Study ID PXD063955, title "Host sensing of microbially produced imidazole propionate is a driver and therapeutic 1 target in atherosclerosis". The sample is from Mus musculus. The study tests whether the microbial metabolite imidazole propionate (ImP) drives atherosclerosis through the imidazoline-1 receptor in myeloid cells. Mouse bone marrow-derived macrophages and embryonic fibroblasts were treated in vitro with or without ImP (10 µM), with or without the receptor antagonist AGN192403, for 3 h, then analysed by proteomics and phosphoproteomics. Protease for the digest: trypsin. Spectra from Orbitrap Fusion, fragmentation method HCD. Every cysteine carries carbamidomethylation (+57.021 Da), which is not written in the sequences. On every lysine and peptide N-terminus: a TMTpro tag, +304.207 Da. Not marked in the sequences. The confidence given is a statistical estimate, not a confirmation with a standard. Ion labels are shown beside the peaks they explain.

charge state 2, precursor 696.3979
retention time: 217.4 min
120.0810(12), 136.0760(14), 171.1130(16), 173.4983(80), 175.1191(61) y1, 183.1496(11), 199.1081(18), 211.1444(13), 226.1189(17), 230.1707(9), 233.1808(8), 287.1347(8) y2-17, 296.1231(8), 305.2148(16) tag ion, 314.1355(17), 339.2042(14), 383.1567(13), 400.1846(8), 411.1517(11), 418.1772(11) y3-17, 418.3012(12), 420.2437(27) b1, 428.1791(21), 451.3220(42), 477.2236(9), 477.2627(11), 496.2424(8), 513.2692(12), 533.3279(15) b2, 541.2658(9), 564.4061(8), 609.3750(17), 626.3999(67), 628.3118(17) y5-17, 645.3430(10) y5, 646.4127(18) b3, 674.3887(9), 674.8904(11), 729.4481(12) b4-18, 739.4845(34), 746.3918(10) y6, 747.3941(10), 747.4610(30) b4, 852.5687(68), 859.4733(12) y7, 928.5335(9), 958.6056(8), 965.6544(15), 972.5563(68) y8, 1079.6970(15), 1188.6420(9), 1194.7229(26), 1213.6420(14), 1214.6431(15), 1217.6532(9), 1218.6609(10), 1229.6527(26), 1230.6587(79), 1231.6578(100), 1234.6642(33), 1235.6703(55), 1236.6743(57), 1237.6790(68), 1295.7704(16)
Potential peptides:
1. DLLTPLMER, 99%
Modified residues: only the fixed ones | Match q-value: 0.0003 | Source protein: Exportin-T (Xpot, Q9CRT8) | Position in protein: 620-628 | Organism: Mus musculus | Neutral mass: 1390.781 Da | Stretches of unproven order: P5-E8